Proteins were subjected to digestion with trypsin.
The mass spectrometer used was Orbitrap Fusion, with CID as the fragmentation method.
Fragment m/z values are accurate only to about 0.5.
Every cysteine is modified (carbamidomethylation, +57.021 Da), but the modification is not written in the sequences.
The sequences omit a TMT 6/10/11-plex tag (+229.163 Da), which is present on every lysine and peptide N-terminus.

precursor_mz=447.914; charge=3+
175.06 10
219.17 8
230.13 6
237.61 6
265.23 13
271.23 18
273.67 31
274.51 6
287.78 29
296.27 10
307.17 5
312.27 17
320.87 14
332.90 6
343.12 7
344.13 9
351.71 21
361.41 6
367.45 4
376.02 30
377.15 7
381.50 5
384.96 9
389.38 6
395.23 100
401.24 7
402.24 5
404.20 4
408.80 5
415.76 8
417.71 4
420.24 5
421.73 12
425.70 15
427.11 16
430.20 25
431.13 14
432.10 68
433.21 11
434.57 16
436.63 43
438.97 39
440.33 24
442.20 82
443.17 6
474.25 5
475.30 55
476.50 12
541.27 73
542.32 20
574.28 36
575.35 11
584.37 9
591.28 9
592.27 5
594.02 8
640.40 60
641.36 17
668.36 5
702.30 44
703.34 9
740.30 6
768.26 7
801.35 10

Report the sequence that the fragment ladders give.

The precursor appears at m/z 447.914 with charge 3+; its neutral mass is 1340.720 Da.

y series (read from the C-terminus; start 19.018, water plus a proton):
y1 175.06: +156.04 = R
y2 312.27: +137.21 = H
y3 440.33: +128.06 = Q
y4 541.27: +100.94 = T
y5 640.40: +99.13 = V
Last y ion to MH+: 701.33 = a gap that fits D + K(+229.16), after taking off the terminal +229.16 (order open)

b ions: N-terminus first, starting mass one proton (1.007):
b1 361.41: +360.40 = M with the terminal +229.16
b2 475.30: +113.89 = N
b3 574.28: +98.98 = V
b4 702.30: +128.02 = Q
b5 801.35: +99.05 = V

Sequence matched: MNVQVTQHR (theoretical mass 1340.719 Da).

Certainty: 99%
Explained peaks:
- y1, 175.06
- y4 2+, 271.23
- y2, 312.27
- y5 2+, 320.87
- b4 2+, 351.71
- b1, 361.41
- y6 2+, 384.96
- b5 2+, 401.24
- y7 2+, 434.57
- y3, 440.33
- prec-H2O 3+, 442.20
- b2, 475.30
- y4, 541.27
- y4 iso1, 542.32
- b3, 574.28
- b3 iso1, 575.35
- b8 2+, 584.37
- y5, 640.40
- y5 iso1, 641.36
- b4, 702.30
- b4 iso1, 703.34
- b5, 801.35